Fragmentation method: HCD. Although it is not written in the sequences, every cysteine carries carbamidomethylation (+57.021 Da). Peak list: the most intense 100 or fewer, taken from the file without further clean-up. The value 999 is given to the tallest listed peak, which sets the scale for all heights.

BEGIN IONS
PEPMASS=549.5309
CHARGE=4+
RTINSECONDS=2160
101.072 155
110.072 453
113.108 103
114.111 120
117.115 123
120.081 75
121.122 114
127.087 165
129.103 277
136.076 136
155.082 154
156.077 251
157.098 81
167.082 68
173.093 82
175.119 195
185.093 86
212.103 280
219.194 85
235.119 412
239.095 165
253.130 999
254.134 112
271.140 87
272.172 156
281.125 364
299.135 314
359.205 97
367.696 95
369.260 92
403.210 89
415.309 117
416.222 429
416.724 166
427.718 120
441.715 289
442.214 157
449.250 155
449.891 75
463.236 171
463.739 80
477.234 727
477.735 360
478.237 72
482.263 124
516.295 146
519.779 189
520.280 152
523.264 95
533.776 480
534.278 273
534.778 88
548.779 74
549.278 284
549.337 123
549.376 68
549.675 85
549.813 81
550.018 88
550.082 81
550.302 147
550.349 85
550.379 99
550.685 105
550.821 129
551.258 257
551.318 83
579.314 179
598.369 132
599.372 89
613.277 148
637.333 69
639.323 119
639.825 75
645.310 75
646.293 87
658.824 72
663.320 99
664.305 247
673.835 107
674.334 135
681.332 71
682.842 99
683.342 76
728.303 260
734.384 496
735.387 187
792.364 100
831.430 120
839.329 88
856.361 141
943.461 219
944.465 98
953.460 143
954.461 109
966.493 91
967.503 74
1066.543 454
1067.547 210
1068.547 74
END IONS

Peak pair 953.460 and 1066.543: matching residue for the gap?
Spacing 113.083 -> leucine or isoleucine (L/I), residue mass 113.084.

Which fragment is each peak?
156.077 y(1); 253.130 y(2); 449.250 y(4); 637.333 y(6); 734.384 y(7); 367.696 y(7)^2+; 831.430 y(8); 416.222 y(8)^2+; 155.082 b(2); 551.258 b(6); 441.715 b(9)^2+; 953.460 b(10); 477.234 b(10)^2+; 1066.543 b(11); 533.776 b(11)^2+; 639.323 b(13)^2+; 682.842 b(14)^2+; 235.119 y(2)-18; 673.835 b(14)-18^2+; 127.087 a(2); 523.264 a(6); 157.098 int SP-28; 167.082 int SP-18; 173.093 int TA; 185.093 int SP; 212.103 int PN; 281.125 int PNS-18; 299.135 int PNS; 403.210 int AHPP; 482.263 int PSTPV; 516.295 int PPHAI; 579.314 int PPSTPV; 110.072 imm. H; 254.134 y(2) M+1; 416.724 y(8)^2+ M+1; 442.214 b(9)^2+ M+1; 477.735 b(10)^2+ M+1; 478.237 b(10)^2+ M+2; 534.278 b(11)^2+ M+1; 534.778 b(11)^2+ M+2; 639.825 b(13)^2+ M+1; 674.334 b(14)-18^2+ M+1; 683.342 b(14)^2+ M+1; 735.387 y(7) M+1; 954.461 b(10) M+1; 1067.547 b(11) M+1; 1068.547 b(11) M+2

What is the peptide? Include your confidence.
#1 PGSTAHPPHAIPNSPPSTPVPH (confident)

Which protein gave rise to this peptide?
Sickle tail protein homolog (KIAA1217, Q5T5P2), residues 300 to 321.